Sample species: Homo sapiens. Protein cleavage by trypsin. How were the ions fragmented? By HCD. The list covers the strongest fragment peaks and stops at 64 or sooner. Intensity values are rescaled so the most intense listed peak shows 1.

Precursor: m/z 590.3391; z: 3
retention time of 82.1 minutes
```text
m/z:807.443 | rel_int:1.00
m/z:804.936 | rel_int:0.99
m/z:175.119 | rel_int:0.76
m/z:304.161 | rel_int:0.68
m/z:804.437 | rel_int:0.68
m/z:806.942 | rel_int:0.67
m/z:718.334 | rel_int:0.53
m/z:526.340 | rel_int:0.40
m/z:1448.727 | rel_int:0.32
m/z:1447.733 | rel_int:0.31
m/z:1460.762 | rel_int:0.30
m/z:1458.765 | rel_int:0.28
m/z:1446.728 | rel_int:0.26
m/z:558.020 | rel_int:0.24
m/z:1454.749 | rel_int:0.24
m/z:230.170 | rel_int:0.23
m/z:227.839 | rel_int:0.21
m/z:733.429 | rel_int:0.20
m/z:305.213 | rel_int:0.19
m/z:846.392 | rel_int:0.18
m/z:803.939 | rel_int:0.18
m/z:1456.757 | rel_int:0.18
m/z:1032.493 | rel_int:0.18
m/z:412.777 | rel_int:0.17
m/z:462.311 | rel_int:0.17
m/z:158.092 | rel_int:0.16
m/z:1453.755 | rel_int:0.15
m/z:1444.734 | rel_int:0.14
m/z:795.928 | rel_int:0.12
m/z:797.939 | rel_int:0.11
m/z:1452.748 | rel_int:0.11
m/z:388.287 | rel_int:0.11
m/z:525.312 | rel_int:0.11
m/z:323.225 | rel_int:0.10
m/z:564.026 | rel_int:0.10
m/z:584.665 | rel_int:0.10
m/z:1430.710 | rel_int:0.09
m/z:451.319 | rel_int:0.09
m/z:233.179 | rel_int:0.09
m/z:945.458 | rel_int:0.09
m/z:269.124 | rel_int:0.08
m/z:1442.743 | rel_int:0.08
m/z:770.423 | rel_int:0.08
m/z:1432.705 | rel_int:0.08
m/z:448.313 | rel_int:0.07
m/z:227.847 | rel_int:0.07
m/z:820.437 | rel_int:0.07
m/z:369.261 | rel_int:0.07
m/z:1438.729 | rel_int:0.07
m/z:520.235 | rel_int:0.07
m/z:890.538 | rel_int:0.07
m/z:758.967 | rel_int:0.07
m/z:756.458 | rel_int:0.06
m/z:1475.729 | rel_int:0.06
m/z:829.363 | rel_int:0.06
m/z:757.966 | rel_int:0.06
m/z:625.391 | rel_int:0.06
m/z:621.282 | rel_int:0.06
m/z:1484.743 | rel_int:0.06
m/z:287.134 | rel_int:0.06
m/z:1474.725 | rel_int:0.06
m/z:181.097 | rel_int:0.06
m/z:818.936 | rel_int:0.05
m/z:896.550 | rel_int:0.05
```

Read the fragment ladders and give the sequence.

The precursor at m/z 590.3391 with charge 3+ has a neutral mass of 1767.995 Da.

The y ladder begins at 19.018 (water plus a proton) and is read from the C-terminus:
y1 175.119: +156.101 = R
y2 304.161: +129.042 = E
y4 520.235: +216.074 = a gap, perhaps D + T, or E + S
y5 621.282: +101.047 = T
y6 718.334: +97.052 = P
y7 846.392: +128.058 = Q
y8 945.458: +99.066 = V
y9 1032.493: +87.035 = S
What is left from the last y ion to MH+: 736.51 = K(+304.21) with the terminal +304.21

That gives (tmtpro)-K(tmtpro)SVQPT[216.074]ER; these steps do not settle the rest.

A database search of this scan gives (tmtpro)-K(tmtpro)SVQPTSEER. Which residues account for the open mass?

- SE: calculated 216.075, observed 216.074
The whole peptide comes to 1767.998 Da, against 1767.995 measured.

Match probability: 99%
Interpreted peaks:
ion	m/z
y1-NH3	158.092
y1	175.119
y2-NH3	287.134
y2	304.161
tag ion	305.213
b1++	369.261
b2++	412.777
b3++	462.311
y4	520.235
b4++	526.340
prec-NH3+++	584.665
y5	621.282
b6++	625.391
y6	718.334
b8++	733.429
y7-NH3	829.363
y7	846.392
y8	945.458
y9	1032.493